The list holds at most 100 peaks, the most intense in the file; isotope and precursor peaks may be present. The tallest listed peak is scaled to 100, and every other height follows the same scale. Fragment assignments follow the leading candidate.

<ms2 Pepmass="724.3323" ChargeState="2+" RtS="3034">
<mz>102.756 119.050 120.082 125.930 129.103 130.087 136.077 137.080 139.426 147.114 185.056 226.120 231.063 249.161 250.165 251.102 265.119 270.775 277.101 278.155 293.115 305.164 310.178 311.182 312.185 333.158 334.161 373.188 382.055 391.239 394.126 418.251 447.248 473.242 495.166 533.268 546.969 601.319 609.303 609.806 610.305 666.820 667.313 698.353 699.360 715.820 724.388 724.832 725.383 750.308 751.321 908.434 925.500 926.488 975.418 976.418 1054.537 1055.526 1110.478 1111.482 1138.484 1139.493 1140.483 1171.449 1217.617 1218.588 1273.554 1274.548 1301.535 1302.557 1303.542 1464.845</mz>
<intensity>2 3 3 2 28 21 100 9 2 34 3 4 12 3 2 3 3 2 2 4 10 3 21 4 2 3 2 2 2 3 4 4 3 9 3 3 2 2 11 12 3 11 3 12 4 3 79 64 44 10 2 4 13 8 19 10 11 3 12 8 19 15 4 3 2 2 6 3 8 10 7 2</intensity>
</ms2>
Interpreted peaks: 147.114 y1 +K, 310.178 y2 +Y, 473.242 y3 +Y, 698.353 y5 +PQ, 925.500 y7 +AR, 1054.537 y8 +E, 1217.617 y9 +Y, 609.303 y9^2, 666.820 y10^2 +D, 231.063 b2 +N(deam)D, 394.126 b3 +Y, 750.308 b6 +EAR, 975.418 b8 +PQ, 1138.484 b9 +Y, 1301.535 b10 +Y, 129.103 y1-18, 130.087 y1-17, 1273.554 a10, 715.820 prec-17^2, 226.120 internal-PQ, 265.119 internal-YE-28, 293.115 internal-YE, 136.077 Imm-Y, 137.080 Imm-Y+i, 311.182 y2+i, 312.185 y2+2i, 609.806 y9^2+i, 610.305 y9^2+2i, 699.360 y5+i, 976.418 b8+i, 1139.493 b9+i, 1274.548 a10+i
Putative peptide: N(deam)DYEARPQYYK
Assignment confidence: almost certain
Alternatives: n/a
Elemental formula: C65H90N16O22
Monoisotopic mass: 1446.6416 Da
Error: +5.9 ppm
Intensity explained: 58%

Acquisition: Taxon: Homo sapiens. Sample details: material: cell line. Protein digestion was performed with trypsin. Frag. method: HCD.